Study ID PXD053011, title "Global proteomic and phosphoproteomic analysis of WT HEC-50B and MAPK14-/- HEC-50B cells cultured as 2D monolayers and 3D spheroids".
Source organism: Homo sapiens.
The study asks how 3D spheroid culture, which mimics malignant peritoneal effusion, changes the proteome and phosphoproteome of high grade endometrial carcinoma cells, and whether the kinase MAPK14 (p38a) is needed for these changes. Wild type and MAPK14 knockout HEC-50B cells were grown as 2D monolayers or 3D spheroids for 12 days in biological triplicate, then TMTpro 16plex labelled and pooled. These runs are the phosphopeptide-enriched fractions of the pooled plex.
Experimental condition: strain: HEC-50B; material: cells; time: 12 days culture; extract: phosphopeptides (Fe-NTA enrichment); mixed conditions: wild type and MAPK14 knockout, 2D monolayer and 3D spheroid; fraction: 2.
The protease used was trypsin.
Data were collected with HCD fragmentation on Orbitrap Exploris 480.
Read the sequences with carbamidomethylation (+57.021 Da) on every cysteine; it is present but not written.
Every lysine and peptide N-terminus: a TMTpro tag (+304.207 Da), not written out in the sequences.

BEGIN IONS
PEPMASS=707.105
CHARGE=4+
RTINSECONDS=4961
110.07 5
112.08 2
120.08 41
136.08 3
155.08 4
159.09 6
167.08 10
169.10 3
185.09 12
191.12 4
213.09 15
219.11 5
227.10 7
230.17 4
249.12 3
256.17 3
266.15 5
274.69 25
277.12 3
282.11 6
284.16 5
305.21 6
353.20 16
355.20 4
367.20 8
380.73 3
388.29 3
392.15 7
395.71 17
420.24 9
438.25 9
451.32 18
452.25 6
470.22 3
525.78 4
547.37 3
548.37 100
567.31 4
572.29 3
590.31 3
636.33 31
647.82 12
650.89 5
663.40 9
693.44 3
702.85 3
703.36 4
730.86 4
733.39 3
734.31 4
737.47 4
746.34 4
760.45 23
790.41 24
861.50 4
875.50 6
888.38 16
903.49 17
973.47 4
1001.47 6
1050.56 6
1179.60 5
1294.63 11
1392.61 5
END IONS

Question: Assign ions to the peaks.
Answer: 451.32 [y1], 548.37 [y2], 274.69 [y2²⁺], 663.40 [y3], 760.45 [y4], 380.73 [y4²⁺], 861.50 [y5], 420.24 [b1], 567.31 [b2], 734.31 [b3], 888.38 [b5], 1001.47 [b6], 1392.61 [b9], 636.33 [b3-H3PO4], 733.39 [b4-H3PO4], 790.41 [b5-H3PO4], 903.49 [b6-H3PO4], 1050.56 [b7-H3PO4], 1179.60 [b8-H3PO4], 1294.63 [b9-H3PO4], 973.47 [a6], 702.85 [p-NH3⁴⁺], 155.08 [int(PG)], 167.08 [int(PS-H2O)], 185.09 [int(PS)], 191.12 [int(AF-CO)], 213.09 [int(DP)], 219.11 [int(AF)], 249.12 [int(FE-CO)], 266.15 [int(PSV-H2O)], 277.12 [int(FE)], 284.16 [int(PSV)], 355.20 [int(PSVA)], 392.15 [int(FED)], 120.08 [imm(F)], 305.21 [intact tag]

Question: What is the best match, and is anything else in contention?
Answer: DFS[Phospho]PGLFEDPSVAFATPDPK 99%

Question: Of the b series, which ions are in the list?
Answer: b1, b2, b3, b5, b6 and b9.

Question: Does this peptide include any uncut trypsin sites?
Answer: None were missed.

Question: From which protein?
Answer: Retinoic acid-induced protein 1 (RAI1, Q7Z5J4), residues 681 to 700.